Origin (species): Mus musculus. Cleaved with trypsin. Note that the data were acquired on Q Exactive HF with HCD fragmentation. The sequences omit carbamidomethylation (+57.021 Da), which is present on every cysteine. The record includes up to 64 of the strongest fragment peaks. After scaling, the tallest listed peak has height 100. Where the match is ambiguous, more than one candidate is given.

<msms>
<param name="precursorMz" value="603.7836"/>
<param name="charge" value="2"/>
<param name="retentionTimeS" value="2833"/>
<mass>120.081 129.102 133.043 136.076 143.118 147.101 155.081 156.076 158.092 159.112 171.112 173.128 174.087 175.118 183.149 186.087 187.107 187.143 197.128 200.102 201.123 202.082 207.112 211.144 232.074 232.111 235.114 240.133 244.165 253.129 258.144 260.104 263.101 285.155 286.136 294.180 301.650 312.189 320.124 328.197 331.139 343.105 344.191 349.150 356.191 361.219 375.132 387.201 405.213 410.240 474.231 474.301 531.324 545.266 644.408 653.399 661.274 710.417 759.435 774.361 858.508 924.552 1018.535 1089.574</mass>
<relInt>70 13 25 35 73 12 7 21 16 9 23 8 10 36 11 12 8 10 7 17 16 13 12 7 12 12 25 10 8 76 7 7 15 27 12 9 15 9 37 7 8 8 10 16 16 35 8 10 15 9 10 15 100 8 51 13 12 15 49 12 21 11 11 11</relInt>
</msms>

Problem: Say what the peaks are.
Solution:
y2 253.129
imm. F 120.081
b3 320.124
imm. Y 136.076
y1 156.076
b2 263.101
y6 661.274
y7 774.361
y6(2+) 331.139

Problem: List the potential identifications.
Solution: FDGILGMGYPH
Chance of being right: 99%

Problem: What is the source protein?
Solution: Cathepsin D (Ctsd, P18242), residues 193 to 203; it is shared, with other genes numbering 1.

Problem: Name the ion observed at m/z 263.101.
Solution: The peak at m/z 263.101 is assigned to b2, which represents the first 2 residues (FD), charge 1+.